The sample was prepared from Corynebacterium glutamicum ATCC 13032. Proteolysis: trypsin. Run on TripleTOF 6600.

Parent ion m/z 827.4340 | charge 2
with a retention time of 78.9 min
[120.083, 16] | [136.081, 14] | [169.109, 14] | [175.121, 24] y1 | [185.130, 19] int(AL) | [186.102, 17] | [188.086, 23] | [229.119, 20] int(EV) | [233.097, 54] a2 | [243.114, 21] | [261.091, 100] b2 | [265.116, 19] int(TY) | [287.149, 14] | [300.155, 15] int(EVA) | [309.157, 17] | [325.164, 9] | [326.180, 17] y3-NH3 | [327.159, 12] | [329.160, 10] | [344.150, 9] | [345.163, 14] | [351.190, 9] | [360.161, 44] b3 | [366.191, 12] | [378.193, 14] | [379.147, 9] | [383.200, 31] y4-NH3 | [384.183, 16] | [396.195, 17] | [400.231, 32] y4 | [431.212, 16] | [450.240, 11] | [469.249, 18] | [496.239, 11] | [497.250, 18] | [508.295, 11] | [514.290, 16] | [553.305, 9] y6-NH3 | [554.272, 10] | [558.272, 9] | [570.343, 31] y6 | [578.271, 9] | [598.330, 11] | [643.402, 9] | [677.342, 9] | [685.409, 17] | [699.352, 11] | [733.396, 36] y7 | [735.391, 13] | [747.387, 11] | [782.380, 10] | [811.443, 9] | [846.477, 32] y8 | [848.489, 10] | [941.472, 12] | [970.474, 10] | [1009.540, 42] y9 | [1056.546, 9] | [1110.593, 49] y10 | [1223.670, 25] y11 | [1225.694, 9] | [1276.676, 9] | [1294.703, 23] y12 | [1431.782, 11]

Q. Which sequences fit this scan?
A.
1. MEVALTYIYGIGPAR | 0.99